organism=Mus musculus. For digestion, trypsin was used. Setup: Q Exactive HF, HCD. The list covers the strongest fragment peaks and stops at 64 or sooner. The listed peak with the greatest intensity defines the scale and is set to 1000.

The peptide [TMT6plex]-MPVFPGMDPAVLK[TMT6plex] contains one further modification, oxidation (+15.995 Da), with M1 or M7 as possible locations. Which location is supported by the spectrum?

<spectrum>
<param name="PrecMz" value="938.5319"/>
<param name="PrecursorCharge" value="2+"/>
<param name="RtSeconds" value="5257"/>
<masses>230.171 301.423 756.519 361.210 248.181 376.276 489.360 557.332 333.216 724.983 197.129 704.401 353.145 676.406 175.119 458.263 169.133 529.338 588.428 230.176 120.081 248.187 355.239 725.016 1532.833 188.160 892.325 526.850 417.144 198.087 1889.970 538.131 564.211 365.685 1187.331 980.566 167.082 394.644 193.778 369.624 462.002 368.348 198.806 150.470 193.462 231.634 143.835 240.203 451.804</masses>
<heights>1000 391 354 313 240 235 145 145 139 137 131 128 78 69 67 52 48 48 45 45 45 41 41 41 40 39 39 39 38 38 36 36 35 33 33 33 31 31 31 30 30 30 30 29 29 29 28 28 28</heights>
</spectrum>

The site turns out to be M7: [TMT6plex]-MPVFPGM[Oxidation]DPAVLK[TMT6plex]. Judged by b1 at 361.210, b3 at 557.332 and b4 at 704.401, the fit is to M7 and not to M1.

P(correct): 99%
Fragment ions: 230.17 tag ion; 756.52 y5; 361.21 b1; 376.28 y1; 489.36 y2; 557.33 b3; 333.22 a1; 704.40 b4; 676.41 a4; 458.26 b2; 529.34 a3; 588.43 y3; 120.08 immonium F; 417.14 internal-PGM[Oxidation]D